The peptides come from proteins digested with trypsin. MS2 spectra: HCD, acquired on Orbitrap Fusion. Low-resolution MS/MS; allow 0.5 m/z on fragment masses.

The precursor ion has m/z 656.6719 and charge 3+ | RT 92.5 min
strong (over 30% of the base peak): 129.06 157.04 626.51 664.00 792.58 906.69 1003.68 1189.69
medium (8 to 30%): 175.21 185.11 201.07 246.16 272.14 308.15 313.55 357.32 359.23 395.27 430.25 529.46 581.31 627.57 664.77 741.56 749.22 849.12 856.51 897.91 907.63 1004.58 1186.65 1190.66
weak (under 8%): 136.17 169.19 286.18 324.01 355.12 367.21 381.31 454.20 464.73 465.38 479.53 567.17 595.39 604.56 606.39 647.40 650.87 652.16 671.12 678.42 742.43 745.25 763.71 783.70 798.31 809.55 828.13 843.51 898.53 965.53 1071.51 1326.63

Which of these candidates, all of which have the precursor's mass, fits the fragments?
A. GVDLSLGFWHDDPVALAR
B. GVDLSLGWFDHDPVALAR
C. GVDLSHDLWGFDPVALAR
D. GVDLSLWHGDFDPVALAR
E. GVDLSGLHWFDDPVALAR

Best fit: E
Matching b and y ions: 18 for A, 18 for B, 15 for C, 17 for D and 22 for E.

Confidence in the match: 0.99
Fragment matches: 129.06 a2, 157.04 b2, 175.21 y1, 246.16 y2, 272.14 b3, 357.32 a4, 359.23 y3, 367.21 b4-H2O, 430.25 y4, 454.20 b5-H2O, 529.46 y5, 595.39 y10^2, 626.51 y6, 627.57 y6 13C, 650.87 precursor-H2O^3, 664.00 y11^2, 741.56 y7, 742.43 y7 13C, 749.22 y13^2, 792.58 y14^2, 849.12 y15^2, 856.51 y8, 897.91 b17^2 or y16-H2O^2, 906.69 y16^2, 965.53 b9, 1003.68 y9, 1004.58 y9 13C, 1189.69 y10, 1190.66 y10 13C, 1326.63 y11